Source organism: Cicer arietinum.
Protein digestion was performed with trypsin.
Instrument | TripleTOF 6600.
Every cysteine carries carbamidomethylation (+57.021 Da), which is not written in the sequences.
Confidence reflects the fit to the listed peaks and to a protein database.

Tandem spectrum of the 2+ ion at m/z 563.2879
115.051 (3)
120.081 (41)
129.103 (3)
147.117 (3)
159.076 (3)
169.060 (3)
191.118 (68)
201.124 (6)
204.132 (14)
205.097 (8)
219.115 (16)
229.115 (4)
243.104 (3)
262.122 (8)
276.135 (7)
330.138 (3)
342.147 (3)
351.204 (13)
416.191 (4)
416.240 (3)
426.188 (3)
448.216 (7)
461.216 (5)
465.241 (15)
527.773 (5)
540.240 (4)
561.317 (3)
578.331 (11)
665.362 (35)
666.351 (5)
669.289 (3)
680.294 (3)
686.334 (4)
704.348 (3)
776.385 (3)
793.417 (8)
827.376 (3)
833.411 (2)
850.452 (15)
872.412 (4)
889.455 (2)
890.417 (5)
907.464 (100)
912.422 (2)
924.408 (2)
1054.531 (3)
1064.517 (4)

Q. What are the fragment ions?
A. y2 +GK 204.132 | y3 +F 351.204 | y4 +N 465.241 | y5 +L 578.331 | y6 +S 665.362 | y7 +Q 793.417 | y8 +G 850.452 | y9 +G 907.464 | y10 +F 1054.531 | y10 2+ 527.773 | b2 +AF 219.115 | b3 +G 276.135 | b5 +GQ 461.216 | y1-H2O 129.103 | y4-NH3 448.216 | y7-NH3 776.385 | y8-NH3 833.411 | y9-H2O 889.455 | a2 191.118 | internal GG 115.051 | internal SL 201.124 | internal FG 205.097 | F immonium 120.081

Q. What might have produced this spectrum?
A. AFGGQSLNFGK (0.99)

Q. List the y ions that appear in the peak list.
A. y2, y3, y4, y5, y6, y7, y8, y9 and y10.

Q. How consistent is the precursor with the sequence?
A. The calculated m/z equals 563.2880; accordingly, the error equals -0.2 ppm.

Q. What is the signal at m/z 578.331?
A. m/z 578.331, ion y5, the last 5 residues (LNFGK), charge 1+.

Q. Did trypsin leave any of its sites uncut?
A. The peptide contains none.